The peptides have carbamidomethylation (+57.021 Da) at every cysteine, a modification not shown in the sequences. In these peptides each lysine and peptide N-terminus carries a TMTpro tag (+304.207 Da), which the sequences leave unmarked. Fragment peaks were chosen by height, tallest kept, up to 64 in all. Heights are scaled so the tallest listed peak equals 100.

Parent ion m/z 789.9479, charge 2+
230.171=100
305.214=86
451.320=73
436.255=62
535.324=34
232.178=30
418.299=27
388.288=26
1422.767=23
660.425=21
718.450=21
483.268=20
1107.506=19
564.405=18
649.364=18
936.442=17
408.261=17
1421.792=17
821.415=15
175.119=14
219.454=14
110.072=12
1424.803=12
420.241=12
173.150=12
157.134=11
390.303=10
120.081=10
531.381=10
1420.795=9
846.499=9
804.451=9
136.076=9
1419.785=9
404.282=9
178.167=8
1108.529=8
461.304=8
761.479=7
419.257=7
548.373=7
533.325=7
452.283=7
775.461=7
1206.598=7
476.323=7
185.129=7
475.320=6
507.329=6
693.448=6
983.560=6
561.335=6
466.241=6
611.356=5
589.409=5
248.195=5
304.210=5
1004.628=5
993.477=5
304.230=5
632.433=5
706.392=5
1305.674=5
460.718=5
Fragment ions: {"y1 +R": 175.119, "y5": 483.268, "y8 +AHI": 804.451, "b1 +D": 420.241, "b2 +L": 533.325, "b4 +LE": 775.461, "b5 +A": 846.499, "b6 +H": 983.560, "y5-NH3": 466.241, "immonium H": 110.072, "whole tag": 305.214}
Plausible peptides:
  DLLEAHIPPGGR (90%)
Modified residues: only the fixed ones; Formula: C64[13C]7H116N18[15N]2O20; Precursor mass error: -2.4 ppm; Cleavages seen: 7 of 11; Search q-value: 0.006

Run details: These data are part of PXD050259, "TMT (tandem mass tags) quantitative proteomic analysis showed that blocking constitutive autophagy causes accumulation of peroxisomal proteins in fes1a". This sample is of Arabidopsis thaliana origin. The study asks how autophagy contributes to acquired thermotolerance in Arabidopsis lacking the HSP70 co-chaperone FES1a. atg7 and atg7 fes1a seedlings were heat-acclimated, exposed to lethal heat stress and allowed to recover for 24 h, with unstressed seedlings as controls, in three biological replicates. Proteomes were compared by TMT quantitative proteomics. Sample details: material: seedlings; medium: MS solid medium. The peptides come from proteins digested with trypsin. Run on Q Exactive HF, fragmented with HCD.